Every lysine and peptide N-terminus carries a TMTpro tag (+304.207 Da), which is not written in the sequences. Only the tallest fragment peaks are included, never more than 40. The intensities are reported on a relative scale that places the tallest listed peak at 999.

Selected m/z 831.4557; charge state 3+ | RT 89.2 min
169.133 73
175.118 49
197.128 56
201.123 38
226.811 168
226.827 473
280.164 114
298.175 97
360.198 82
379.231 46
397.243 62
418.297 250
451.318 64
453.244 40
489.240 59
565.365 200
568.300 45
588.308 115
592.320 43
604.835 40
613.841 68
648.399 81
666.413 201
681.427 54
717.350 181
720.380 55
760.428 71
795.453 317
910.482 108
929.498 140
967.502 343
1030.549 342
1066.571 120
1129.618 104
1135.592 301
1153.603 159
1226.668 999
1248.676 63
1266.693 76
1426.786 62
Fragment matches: 175.118 -> y1+; 360.198 -> y3+; 489.240 -> y4+; 588.308 -> y5+; 717.350 -> y6+; 929.498 -> y8+; 1030.549 -> y9+; 1129.618 -> y10+; 1226.668 -> y11+; 613.841 -> y11++; 1426.786 -> y13+; 418.297 -> b1+; 565.365 -> b2+; 666.413 -> b3+; 795.453 -> b4+; 910.482 -> b5+; 967.502 -> b6+; 1066.571 -> b7+; 1153.603 -> b8+; 1266.693 -> b9+; 604.835 -> y11-H2O++; 648.399 -> b3-H2O+; 1135.592 -> b8-H2O+; 1248.676 -> b9-H2O+; 169.133 -> PV-CO internal; 197.128 -> PV internal; 201.123 -> SI internal; 280.164 -> SIP-H2O internal; 298.175 -> SIP internal; 397.243 -> VSIP internal
Sequence: IFTEDGVSIPVTVIEVEANR
How sure: 0.99
Mods: only the fixed ones; Calculated monoisotopic mass: 2491.3495 Da; Precursor mass error: -1.7 ppm; Intensity explained: 82%; Cleavages seen: 17 of 19; Residues whose order the peaks leave open: V13-I14, A18-N19

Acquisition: Digestion was done with trypsin. Which instrument? Orbitrap Fusion Lumos.